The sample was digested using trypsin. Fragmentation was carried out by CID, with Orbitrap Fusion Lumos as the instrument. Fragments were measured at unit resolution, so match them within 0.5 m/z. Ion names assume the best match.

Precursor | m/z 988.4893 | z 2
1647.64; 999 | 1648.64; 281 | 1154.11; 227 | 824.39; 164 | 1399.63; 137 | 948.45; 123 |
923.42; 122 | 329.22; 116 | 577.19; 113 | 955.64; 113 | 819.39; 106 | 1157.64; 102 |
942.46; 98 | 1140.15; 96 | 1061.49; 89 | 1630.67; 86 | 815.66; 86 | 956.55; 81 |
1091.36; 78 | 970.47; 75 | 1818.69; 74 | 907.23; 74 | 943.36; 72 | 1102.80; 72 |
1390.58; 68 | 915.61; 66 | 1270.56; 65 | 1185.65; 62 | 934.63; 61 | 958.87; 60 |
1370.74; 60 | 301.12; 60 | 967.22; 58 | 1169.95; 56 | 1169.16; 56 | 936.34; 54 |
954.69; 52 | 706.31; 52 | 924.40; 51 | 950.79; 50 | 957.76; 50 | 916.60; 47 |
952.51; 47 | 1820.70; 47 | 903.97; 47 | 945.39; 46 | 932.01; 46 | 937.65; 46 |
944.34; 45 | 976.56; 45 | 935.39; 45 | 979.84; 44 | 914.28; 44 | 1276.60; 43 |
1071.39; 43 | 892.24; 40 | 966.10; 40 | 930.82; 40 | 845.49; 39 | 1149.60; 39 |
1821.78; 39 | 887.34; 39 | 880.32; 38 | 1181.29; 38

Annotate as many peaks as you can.
577.19 is y6; 706.31 is y7; 819.39 is y8; 948.45 is y9; 1061.49 is y10; 1276.60 is y12; 1390.58 is y13; 1647.64 is y15; 824.39 is y15²⁺; 329.22 is b1; 1157.64 is b8; 1270.56 is b9; 1399.63 is b10; 1630.67 is y15-NH3; 887.34 is a6; 1648.64 is y15 isotope

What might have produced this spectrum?
#1 (tmt)-VPC(cam)NSQLEIEGNSSGR	99%

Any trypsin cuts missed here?
None present.

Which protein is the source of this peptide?
SWI/SNF related BAF chromatin remodeling complex subunit ATPase 2 (Smarca2, H3BLH0), residues 1417 to 1432.

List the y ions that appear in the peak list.
y6, y7, y8, y9, y10, y12, y13 and y15.

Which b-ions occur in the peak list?
b1, b8, b9 and b10.